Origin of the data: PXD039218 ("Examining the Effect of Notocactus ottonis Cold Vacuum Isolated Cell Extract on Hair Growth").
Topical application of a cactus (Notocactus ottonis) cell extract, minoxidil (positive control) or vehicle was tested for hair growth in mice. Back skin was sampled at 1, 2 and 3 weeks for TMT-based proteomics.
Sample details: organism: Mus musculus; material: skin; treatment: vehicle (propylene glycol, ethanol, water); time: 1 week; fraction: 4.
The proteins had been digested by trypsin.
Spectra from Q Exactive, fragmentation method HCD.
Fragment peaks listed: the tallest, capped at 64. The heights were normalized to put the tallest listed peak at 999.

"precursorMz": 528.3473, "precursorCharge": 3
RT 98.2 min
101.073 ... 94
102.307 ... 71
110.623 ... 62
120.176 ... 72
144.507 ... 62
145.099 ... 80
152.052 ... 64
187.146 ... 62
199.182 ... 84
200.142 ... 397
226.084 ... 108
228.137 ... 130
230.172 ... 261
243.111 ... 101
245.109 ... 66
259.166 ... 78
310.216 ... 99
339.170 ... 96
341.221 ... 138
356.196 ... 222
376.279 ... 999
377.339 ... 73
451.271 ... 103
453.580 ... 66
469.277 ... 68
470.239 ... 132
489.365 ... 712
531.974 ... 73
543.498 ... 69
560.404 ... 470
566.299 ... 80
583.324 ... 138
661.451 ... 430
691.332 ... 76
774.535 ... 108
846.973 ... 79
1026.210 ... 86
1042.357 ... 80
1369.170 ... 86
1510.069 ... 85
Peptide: NLQNLLILTAIK[TMT6plex]
Probability correct: 0.99
Modified residues: a TMT 6/10/11-plex tag on K12 | Monoisotopic mass: 1582.0021 Da | Share of listed intensity explained: 71% | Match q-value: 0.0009 | Neutral mass: 1582.020 Da
Fragment matches: 101.073: imm. Q; 200.142: a2; 228.137: b2; 230.172: cleaved tag; 243.111: int(QN); 339.170: b3-NH3; 341.221: int(NLL); 356.196: b3; 376.279: y1; 470.239: b4; 489.365: y2; 560.404: y3; 566.299: b5-NH3; 583.324: b5; 661.451: y4; 774.535: y5